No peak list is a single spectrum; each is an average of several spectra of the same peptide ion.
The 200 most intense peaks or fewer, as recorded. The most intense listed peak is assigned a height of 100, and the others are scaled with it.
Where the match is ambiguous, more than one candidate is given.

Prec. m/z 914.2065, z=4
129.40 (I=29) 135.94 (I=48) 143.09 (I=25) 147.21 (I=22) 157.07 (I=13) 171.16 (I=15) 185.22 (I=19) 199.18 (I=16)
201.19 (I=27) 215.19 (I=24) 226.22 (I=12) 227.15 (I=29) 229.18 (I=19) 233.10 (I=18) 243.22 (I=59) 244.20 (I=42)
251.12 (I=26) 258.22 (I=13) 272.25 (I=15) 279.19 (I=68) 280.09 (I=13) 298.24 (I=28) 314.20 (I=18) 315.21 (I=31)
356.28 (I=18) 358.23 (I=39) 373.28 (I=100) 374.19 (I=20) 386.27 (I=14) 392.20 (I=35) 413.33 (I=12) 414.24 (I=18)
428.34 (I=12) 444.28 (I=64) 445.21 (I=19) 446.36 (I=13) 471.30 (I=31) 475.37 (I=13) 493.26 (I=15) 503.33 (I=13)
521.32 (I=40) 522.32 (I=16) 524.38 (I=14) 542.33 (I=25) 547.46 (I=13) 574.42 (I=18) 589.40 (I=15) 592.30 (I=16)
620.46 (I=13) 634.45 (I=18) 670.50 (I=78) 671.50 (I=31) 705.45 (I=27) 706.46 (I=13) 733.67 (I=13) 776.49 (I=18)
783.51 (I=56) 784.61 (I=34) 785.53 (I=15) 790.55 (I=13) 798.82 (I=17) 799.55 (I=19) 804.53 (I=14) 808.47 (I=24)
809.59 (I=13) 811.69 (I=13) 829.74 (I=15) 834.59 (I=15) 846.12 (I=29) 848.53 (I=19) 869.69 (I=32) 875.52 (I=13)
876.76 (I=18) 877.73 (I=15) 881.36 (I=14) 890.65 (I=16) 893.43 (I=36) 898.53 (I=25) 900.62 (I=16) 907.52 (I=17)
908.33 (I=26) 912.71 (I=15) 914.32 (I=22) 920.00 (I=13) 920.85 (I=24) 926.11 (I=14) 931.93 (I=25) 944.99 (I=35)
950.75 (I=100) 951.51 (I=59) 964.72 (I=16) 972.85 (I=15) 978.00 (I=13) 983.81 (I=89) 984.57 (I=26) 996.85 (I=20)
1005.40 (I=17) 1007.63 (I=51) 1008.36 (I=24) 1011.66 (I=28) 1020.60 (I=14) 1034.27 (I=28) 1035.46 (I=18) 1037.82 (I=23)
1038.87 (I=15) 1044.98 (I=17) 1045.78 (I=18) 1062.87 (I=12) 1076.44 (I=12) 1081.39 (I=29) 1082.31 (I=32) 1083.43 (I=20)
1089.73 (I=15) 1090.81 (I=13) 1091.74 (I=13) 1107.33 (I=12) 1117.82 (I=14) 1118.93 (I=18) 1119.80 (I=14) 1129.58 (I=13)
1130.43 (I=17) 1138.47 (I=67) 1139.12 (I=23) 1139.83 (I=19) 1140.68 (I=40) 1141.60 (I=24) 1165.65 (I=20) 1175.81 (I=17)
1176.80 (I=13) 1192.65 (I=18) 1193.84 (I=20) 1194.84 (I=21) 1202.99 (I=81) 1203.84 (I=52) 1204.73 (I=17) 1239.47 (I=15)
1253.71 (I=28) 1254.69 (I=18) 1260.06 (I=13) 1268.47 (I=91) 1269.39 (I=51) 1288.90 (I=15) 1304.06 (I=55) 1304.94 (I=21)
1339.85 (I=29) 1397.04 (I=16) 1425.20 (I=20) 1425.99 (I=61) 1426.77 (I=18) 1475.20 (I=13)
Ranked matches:
1) YDLELAVGDAAMEN[Deamidated]SFLRPLGHLELDLPEAPEK | 0.99
Formula: C163H253N39O54S
Matched intensity: 36%
Bond coverage: 23 of 32
Assigned peaks:
- 373.28: y3
- 1268.47: y22^2+
- 1202.99: y21^2+
- 670.50: y6
- 279.19: b2
- 1138.47: y20^2+
- 444.28: y4
- 1425.99: y26^2+
- 783.51: y7
- 1304.06: y23^2+
- 1007.63: y28^3+
- 1140.68: y10
- 521.32: b4
- 392.20: b3
- 784.61: y7 13C
- 671.50: y6 13C
- 1339.85: y24^2+
- 1081.39: y19^2+
- 1253.71: y11
- 1011.66: y9
- 705.45: b6
- 898.53: y8
- 1141.60: y10 13C
- 1037.82: y18^2+
- 147.21: y1
- 374.19: y3 13C
- 445.21: y4 13C
- 356.28: y3-17
- 1254.69: y11 13C
- 634.45: b5
- 907.52: y16^2+
- 522.32: b4 13C
- 804.53: b7
- 258.22: y2-18
- 706.46: b6 13C
- 503.33: b4-18

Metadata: The analysed material came from Zea mays. The technique used to fragment the peptides was HCD. Fragment m/z values are accurate only to about 0.5.